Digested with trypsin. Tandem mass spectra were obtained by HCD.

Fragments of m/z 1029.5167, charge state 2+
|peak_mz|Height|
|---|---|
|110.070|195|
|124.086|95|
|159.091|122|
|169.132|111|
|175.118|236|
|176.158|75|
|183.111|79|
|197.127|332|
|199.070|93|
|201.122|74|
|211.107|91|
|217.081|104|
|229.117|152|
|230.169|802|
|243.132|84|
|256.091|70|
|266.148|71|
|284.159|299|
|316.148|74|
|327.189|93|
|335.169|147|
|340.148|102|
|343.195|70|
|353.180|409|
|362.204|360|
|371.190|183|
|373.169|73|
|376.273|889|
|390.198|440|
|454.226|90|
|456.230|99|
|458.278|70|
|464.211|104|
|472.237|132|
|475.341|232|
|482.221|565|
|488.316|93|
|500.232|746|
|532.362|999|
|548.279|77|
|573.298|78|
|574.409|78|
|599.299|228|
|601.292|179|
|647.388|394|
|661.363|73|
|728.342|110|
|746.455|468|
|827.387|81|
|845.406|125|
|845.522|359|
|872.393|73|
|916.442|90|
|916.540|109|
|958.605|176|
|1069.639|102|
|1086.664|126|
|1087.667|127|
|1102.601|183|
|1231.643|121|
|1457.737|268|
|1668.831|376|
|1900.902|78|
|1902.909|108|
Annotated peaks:
ion	m/z
intact tag	230.17
b(1)	390.20
y(15)	1668.83
a(1)	362.20
y(13)	1457.74
y(1)	175.12
y(10)	1102.60
b(3)	601.29
y(11)	1231.64
y(8)	916.54
y(4)	488.32
b(5)	827.39
a(3)	573.30
Match: [TMT6plex]-C[Carbamidomethyl]PNPEEGESVLELSLR
Match confidence: 90%
Could also be: n/a
PTMs: a TMT 6/10/11-plex tag on the N-terminus and carbamidomethylation on C1
Formula: C84[13C]4H145N22[15N]O31S
Theoretical neutral mass: 2057.0302 Da
Error: -5.5 ppm
Share of listed intensity explained: 25%
Cleavages seen: 7 of 15
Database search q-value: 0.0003
Order not fixed by the main ion series: P2-N3, P4-E5, G7-E8, S9-E12, L13-L15